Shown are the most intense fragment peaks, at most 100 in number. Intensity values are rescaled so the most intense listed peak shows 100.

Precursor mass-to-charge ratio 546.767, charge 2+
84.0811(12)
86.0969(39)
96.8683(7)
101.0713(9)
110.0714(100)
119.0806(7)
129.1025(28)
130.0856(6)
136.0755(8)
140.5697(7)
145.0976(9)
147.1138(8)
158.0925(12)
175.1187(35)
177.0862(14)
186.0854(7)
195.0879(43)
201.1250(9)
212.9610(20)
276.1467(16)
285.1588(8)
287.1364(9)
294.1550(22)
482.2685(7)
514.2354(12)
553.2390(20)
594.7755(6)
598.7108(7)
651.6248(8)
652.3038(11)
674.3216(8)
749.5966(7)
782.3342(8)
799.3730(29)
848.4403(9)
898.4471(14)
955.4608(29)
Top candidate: HGVFVGSAM(+31.99)R [favoured]
Labelled peaks: {"immonium H": 110.0714, "b2": 195.0879, "y1": 175.1187, "y9": 955.4608, "y7": 799.3730, "b3": 294.1550, "y5": 553.2390, "b3-H2O": 276.1467, "y8": 898.4471, "y1-NH3": 158.0925, "y6": 652.3038}

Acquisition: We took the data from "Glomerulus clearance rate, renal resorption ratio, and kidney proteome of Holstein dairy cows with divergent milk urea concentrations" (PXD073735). Species: Bos taurus. Conditions of this sample: strain: German Holstein; material: kidney cortex and medulla; medium: total mixed ration, 15% crude protein. enzyme=trypsin. Source instrument: Q Exactive HF.